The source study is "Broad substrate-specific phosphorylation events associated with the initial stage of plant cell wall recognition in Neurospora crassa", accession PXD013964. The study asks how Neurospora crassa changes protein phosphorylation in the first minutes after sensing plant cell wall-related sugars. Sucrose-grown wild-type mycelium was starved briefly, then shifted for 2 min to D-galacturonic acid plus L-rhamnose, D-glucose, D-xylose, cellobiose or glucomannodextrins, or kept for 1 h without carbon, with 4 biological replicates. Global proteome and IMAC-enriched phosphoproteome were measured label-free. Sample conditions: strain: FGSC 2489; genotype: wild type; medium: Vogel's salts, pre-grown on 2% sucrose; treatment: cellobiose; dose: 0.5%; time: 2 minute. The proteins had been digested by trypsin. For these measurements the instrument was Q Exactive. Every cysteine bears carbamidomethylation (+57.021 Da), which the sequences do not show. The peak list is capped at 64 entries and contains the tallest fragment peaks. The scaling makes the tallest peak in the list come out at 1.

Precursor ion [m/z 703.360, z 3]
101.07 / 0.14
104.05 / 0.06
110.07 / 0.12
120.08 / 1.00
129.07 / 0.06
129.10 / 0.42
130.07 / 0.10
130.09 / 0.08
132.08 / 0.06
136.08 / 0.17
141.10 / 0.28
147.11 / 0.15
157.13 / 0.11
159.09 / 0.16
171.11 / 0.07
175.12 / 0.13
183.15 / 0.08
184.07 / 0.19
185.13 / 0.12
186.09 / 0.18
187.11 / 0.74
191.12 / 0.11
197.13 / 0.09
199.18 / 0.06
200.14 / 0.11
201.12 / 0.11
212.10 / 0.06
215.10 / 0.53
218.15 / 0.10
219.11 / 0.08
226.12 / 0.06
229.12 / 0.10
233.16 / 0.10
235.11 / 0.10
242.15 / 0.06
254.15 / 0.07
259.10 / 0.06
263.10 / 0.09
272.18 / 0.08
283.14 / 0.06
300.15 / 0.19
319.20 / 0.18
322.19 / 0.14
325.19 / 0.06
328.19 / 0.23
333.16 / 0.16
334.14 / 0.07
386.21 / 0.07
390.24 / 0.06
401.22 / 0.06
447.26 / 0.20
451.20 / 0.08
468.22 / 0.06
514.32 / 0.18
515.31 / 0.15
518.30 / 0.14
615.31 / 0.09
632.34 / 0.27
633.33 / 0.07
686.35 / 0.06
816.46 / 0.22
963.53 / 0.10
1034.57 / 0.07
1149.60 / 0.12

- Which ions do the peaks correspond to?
  147.11 (y1); 218.15 (y2); 319.20 (y3); 390.24 (y4); 447.26 (y5); 518.30 (y6); 632.34 (y7); 816.46 (y9); 963.53 (y10); 1034.57 (y11); 1149.60 (y12); 215.10 (b2); 328.19 (b3); 129.10 (y1-H2O); 130.09 (y1-NH3); 200.14 (y2-H2O); 201.12 (y2-NH3); 615.31 (y7-NH3); 686.35 (y8-NH3); 187.11 (a2); 129.07 (int(AG)); 157.13 (int(IA-CO)); 185.13 (int(IA)); 186.09 (int(GQ)); 191.12 (int(AF-CO)); 219.11 (int(AF)); 235.11 (int(DF-CO)); 242.15 (int(QI)); 263.10 (int(DF)); 333.16 (int(FGQ)); 334.14 (int(ADF)); 101.07 (Imm-Q); 120.08 (Imm-F)

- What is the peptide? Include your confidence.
  DVIADFGQIDAFIANAGATAK
How sure: very strong
Next best: n/a